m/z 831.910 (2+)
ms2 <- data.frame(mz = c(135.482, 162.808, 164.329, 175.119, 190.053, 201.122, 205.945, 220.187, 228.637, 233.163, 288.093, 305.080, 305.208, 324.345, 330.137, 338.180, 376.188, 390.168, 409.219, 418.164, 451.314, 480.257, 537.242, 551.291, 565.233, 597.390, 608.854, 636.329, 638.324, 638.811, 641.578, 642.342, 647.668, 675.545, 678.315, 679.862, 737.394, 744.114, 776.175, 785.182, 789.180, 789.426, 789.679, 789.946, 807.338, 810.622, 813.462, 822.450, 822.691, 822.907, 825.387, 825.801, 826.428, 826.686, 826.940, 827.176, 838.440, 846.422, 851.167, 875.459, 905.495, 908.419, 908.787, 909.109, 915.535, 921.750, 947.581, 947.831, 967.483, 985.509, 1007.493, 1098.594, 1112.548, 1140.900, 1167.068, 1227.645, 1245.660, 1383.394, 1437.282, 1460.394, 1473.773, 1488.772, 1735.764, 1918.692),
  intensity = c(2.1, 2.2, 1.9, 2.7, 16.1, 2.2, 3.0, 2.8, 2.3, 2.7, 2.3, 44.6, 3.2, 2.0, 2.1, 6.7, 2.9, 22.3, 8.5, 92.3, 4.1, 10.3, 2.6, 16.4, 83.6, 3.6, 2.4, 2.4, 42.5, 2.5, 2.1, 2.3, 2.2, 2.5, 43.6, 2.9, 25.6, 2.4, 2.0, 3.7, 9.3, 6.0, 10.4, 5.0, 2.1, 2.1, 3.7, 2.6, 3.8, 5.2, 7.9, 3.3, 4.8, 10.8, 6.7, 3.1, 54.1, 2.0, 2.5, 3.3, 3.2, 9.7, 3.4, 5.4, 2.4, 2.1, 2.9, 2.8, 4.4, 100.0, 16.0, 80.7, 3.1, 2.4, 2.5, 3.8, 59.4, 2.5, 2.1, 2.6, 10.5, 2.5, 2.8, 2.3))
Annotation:
ion	m/z
y1 +R	175.119
y2 +Y	338.180
y3 +A	409.219
y4 +A	480.257
y5 +A	551.291
y6 +S	638.324
y7 +V	737.394
y8 +T	838.440
y9 +F	985.509
y10 +L	1098.594
y11 +F	1245.660
y13 +DL	1473.773
b1 +(ac)-M(ox)	190.053
b2 +D	305.080
b3 +L	418.164
b4 +F	565.233
b5 +L	678.315
b6 +F	825.387
y11-18	1227.645
b7-18	908.419
b8-18	1007.493
a3	390.168
precursor-18^2	822.907
int TV	201.122
int DLF	376.188
Peptide: (ac)-M(ox)DLFLFTVSAAAYR, probability 99%
Elemental formula: C77H115N17O22S; Protein: (d)CMP kinase (PHATRDRAFT_46077, B7FZZ2); Organism: Phaeodactylum tricornutum; Precursor neutral mass: 1661.805 Da

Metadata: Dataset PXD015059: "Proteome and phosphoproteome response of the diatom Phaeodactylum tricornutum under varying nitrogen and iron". The sample was taken from Phaeodactylum tricornutum. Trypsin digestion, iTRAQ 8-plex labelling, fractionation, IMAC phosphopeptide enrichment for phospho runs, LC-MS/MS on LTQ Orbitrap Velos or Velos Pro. The sample: material: cells. The peptides come from proteins digested with trypsin. The instrument in this experiment was LTQ Orbitrap Velos.